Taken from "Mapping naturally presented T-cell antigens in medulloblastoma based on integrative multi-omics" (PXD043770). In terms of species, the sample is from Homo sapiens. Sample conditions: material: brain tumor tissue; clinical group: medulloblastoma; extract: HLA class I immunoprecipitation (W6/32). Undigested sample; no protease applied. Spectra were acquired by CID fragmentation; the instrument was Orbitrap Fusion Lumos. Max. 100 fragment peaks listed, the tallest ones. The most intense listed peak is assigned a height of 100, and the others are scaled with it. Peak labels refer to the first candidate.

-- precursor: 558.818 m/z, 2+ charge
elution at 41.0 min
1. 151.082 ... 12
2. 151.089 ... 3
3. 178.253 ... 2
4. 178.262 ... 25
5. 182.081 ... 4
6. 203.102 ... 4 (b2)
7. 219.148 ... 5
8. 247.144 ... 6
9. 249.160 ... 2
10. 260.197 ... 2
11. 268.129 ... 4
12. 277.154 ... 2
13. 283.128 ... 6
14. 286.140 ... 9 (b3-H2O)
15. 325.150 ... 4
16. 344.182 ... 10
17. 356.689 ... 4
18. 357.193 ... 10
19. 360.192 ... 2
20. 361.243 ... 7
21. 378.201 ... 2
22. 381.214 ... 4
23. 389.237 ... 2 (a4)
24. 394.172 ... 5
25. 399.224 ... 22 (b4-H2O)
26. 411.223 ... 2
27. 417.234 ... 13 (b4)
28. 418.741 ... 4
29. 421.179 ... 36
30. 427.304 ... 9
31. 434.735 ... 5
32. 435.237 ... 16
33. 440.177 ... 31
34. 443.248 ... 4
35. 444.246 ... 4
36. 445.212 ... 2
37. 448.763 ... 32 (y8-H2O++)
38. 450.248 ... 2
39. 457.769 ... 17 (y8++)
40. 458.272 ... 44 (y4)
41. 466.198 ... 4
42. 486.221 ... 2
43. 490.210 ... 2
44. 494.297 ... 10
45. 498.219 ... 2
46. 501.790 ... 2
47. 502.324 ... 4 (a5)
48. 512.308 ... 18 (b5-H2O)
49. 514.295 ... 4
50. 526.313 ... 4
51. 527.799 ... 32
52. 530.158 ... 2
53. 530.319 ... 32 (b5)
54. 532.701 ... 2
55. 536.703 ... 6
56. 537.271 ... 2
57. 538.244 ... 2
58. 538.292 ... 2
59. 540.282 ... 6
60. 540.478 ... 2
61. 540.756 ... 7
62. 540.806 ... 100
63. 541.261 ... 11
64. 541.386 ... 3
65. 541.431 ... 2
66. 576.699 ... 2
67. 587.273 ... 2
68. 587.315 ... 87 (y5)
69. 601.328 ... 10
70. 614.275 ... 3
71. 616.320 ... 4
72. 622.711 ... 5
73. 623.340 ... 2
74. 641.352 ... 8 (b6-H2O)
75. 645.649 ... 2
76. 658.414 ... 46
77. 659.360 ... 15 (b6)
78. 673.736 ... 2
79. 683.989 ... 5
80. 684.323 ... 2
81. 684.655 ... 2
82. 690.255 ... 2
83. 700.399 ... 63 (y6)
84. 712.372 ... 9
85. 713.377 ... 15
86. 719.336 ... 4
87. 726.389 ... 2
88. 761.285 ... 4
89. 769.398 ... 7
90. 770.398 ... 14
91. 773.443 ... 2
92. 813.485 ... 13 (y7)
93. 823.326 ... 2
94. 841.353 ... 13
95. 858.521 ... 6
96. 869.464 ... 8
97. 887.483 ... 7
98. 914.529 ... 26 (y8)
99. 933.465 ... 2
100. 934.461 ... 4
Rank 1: TTTLIEPVSR (0.99)
Calculated monoisotopic mass: 1115.6186 Da; Backbone bonds with an ion: 5 of 9; Protein match: Adapter molecule crk (CRK, P46108); Taxon: Homo sapiens; Stretches of unproven order: P7-R10
Another precursor seems to contribute: EVNDPSLTIK/2 at m/z 558.30, with y2 260.197, y3 361.243, y6 658.414, y7 773.443, y8 887.483